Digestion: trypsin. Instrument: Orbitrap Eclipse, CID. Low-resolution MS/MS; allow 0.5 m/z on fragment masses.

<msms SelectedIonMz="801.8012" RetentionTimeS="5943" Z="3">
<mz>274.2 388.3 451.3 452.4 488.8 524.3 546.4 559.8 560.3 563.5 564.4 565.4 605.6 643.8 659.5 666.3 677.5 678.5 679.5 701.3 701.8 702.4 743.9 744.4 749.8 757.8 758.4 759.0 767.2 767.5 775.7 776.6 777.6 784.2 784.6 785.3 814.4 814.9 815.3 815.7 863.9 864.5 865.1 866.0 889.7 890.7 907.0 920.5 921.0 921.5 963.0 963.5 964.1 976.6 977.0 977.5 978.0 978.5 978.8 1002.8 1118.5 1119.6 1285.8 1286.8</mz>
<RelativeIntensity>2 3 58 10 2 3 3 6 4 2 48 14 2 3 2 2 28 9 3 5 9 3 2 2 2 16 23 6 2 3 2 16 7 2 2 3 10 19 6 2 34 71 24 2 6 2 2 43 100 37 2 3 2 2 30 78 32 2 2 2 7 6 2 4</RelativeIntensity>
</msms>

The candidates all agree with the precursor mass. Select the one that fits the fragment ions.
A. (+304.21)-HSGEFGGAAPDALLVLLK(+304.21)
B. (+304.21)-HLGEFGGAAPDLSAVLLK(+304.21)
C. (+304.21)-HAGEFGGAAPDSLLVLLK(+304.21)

Choose A, (+304.21)-HSGEFGGAAPDALLVLLK(+304.21). b and y ions that find a matching peak: 19 for A, 14 for B and 13 for C.

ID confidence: 0.99
Peak annotations:
y1 451.3
y1 13C 452.4
b7^2 488.8
b8^2 524.3
y2-H2O 546.4
b9^2 559.8
y2 564.4
y2 13C 565.4
y3 677.5
y3 13C 678.5
b12^2 701.3
b13^2 757.8
y4 776.6
y4 13C 777.6
b14^2 814.9
b15^2 863.9
y5 889.7
y5 13C 890.7
b16^2 921.0
b17^2 977.5
b9 1118.5
b9 13C 1119.6
y9 1285.8